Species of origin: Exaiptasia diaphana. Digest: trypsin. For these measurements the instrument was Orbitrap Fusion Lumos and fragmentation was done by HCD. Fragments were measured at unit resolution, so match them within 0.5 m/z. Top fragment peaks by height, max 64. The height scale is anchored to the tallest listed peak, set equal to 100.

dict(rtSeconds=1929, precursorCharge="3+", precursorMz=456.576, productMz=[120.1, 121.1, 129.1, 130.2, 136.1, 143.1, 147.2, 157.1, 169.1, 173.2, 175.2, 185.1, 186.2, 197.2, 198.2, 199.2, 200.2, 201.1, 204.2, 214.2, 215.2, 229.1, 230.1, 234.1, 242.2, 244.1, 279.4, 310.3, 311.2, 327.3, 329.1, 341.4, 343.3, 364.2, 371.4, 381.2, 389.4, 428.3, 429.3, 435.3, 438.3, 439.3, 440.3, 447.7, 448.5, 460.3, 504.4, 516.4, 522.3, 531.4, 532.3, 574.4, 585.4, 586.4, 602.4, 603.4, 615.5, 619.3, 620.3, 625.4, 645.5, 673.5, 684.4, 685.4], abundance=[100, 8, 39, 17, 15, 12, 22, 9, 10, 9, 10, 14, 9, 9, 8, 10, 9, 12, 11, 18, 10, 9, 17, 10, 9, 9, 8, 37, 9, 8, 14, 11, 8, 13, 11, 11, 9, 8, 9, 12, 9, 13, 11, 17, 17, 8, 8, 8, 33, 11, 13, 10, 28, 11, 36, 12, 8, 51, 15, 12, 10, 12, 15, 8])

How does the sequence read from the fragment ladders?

The neutral mass of the precursor (m/z 456.576, 3+) is 1366.706 Da.

Starting from water plus a proton (19.018), the y series reads from the C-terminus:
y1 147.2: +128.2 = K/Q
y2 204.2: +57.0 = G
y3 364.2: +160.0 = C(+57.02)
y4 435.3: +71.1 = A
y5 522.3: +87.0 = S
y6 619.3: +97.0 = P
Step from the final y ion to the whole peptide (MH+): 748.4 = residues left unassigned

Series: b; read from: N-terminus; start: a proton (1.007):
b? 389.4: +388.4 = residues left unassigned
b? 460.3: +70.9 = A
b? 531.4: +71.1 = A
b? 602.4: +71.0 = A

Given the precursor mass, the b ion at 602.4 and the y ion at 619.3 break bonds that are 147.0 apart: F

Reading, N- to C-terminus: (388.4 Da)AAAFPSAC(cam)G(K/Q) (unresolved stretches are given as masses).

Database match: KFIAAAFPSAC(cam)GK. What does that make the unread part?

KFI weighs 388.247, for the gap of 388.4.
Total: 1366.707 Da calculated, 1366.706 Da from the precursor.

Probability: 0.99
Fragment assignments: imm. F (120.1), y1-H2O (129.1), y1 (147.2), y2 (204.2), y6^2 (310.3), y3 (364.2), b3 (389.4), y4 (435.3), b4 (460.3), y5-H2O (504.4), y5 (522.3), b5 (531.4), b6 (602.4), b6+i (603.4), y6 (619.3)